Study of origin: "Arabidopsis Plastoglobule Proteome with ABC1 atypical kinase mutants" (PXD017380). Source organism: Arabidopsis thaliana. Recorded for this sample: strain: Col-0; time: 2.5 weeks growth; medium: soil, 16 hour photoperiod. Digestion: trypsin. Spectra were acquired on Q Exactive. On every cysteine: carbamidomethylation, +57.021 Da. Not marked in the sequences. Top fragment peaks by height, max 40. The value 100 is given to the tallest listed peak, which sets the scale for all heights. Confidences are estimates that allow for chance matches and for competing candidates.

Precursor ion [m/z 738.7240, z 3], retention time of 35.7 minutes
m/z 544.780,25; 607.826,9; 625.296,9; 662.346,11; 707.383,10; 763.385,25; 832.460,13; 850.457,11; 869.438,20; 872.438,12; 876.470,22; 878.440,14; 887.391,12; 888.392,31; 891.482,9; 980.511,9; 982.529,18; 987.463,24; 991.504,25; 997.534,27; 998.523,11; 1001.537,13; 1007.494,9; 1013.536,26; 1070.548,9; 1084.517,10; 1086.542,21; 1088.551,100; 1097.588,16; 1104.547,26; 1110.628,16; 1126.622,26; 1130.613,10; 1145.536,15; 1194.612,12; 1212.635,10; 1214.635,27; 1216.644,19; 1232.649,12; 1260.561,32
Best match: no peptide assigned
Precursor neutral mass: 2213.150 Da